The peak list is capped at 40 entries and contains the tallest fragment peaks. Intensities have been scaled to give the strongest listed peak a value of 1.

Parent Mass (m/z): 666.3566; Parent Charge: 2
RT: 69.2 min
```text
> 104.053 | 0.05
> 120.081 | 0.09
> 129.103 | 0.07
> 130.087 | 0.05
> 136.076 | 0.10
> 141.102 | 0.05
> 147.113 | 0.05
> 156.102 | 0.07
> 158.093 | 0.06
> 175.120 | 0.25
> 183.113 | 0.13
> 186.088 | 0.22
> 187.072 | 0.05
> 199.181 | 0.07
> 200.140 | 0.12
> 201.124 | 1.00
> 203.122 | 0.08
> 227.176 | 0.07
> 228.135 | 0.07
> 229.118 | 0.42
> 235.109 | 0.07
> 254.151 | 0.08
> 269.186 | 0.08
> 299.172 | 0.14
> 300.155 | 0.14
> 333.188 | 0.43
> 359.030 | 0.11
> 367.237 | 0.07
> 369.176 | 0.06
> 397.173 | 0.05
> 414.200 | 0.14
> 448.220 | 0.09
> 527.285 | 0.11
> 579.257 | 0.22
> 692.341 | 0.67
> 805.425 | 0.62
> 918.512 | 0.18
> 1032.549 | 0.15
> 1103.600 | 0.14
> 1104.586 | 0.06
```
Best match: DIANLILMDSAR (confident, 99%)
Chemical formula: C56H98N16O19S; Calculated monoisotopic mass: 1330.6915 Da; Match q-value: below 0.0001
Peak identities:
* 104.053 = imm. M
* 158.093 = y1-NH3
* 175.120 = y1
* 186.088 = internal-AN
* 199.181 = internal-LI-CO
* 200.140 = internal-NL-CO
* 201.124 = a2
* 227.176 = internal-LI
* 228.135 = internal-NL
* 229.118 = b2
* 299.172 = internal-IAN
* 300.155 = b3
* 333.188 = y3
* 397.173 = b4-NH3
* 414.200 = b4
* 448.220 = y4
* 527.285 = b5
* 579.257 = y5
* 692.341 = y6
* 805.425 = y7
* 918.512 = y8
* 1032.549 = y9
* 1103.600 = y10

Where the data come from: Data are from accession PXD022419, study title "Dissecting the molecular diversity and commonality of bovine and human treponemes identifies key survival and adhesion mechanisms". Sample details: material: cell pellet. The protease here was trypsin. Mass spectrometer used: Q Exactive.